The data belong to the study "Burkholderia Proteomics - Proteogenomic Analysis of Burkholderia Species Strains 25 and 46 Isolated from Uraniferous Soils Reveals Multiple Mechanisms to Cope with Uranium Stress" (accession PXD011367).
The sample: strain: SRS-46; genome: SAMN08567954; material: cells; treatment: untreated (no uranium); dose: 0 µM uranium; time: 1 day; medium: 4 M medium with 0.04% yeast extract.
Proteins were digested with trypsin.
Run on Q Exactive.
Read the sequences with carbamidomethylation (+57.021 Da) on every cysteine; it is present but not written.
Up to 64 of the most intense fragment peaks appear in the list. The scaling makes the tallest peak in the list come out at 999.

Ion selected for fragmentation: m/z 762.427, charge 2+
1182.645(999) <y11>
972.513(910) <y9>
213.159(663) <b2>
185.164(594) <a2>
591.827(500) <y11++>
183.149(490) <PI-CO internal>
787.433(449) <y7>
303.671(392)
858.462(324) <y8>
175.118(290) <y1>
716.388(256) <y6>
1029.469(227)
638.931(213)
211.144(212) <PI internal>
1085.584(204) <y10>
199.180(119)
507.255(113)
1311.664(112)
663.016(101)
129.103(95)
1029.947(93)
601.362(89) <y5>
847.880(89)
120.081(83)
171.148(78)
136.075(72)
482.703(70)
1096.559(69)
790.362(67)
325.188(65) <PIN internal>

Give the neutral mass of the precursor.
1522.839 Da, i.e. (m/z − 1.00728) × 2.

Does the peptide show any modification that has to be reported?
No, none.

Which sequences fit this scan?
VLEPINAADEALLR
P(correct): 0.99

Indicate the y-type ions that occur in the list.
y1, y5, y6, y7, y8, y9, y10 and y11.